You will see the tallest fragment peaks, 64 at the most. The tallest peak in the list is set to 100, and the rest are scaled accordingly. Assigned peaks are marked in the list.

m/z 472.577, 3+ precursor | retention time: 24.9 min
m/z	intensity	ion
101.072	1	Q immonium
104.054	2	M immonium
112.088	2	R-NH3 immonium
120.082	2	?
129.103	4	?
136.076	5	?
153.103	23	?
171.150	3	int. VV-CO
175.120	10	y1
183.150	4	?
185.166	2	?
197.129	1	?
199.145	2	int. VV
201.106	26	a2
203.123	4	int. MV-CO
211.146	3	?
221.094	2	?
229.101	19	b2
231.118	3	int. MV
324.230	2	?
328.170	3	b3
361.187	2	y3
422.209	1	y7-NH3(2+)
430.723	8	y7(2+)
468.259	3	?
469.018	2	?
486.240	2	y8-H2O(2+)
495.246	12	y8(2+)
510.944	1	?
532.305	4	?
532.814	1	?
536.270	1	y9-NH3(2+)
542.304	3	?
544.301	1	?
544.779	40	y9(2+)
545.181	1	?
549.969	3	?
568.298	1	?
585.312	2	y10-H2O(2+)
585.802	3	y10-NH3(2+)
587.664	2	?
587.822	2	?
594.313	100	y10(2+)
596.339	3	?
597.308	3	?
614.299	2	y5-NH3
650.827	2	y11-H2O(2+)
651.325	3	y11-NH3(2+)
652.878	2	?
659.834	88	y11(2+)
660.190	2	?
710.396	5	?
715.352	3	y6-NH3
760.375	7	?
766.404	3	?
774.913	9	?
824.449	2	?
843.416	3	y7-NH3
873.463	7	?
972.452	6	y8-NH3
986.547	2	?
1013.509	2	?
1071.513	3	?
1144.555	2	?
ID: PMVVEQTNRGER (0.99)
Mods: none | Formula: C57H98N20O20S | Monoisotopic mass: 1414.6987 Da | Share of listed intensity explained: 74% | Protein match: ATP-dependent Clp protease proteolytic subunit (clpP, A0A8S0WKV6) | Position in protein: 6-17 | Organism: Acididesulfobacillus acetoxydans | Neutral mass: 1414.709 Da | Cleavage: one end was not made by the enzyme

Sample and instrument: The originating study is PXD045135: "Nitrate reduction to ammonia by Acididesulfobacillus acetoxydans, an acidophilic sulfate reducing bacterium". Sample organism: Acididesulfobacillus acetoxydans. The sample: strain: DSM 29876; material: cells; medium: anoxic basal medium with glycerol and yeast extract; time: mid-exponential phase; treatment: sulfate as electron acceptor (20 mM sulfate). Proteins were subjected to digestion with trypsin. Fragmentation: HCD; instrument: Orbitrap Exploris 480.